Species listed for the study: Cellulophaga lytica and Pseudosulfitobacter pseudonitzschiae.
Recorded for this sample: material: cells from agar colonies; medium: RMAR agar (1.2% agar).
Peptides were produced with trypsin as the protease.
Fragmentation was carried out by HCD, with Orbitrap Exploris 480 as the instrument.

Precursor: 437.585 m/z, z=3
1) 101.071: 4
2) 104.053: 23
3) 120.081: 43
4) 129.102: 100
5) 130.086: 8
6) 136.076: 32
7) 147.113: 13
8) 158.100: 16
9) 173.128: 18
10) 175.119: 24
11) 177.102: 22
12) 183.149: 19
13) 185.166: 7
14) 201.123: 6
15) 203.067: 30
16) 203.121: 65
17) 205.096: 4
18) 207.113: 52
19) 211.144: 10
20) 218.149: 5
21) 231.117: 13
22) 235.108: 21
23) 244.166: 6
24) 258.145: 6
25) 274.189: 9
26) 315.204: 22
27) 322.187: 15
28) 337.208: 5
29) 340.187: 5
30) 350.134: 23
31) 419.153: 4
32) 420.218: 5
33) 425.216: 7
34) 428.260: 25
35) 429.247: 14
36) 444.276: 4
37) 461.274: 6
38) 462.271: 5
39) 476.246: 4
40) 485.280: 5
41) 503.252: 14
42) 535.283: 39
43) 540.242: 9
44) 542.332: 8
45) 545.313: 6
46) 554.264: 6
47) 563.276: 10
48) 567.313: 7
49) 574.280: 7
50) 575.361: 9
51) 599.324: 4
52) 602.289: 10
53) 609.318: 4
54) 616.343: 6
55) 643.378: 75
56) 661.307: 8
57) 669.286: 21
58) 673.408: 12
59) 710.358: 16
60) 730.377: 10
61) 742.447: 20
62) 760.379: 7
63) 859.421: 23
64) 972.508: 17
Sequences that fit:
- LKPLEYYKEK: 0.99
Molecular formula: C63H99N13O17
Theoretical neutral mass: 1309.7282 Da
Explained intensity: 25%
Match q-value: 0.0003
From protein: Amidophosphoribosyltransferase (Celly_1248, F0RGP7)
Position in protein: 17-26
Observed mass: 1309.733 Da
Peptide ends: one end was not made by the enzyme
Peak assignments: 147.11 y1, 567.31 y4, 730.38 y5, 859.42 y6, 972.51 y7, 535.28 y8 2+, 599.32 y9 2+, 129.10 y1-H2O, 130.09 y1-NH3, 258.15 y2-H2O, 218.15 b4-NH3 2+, 136.08 Y immonium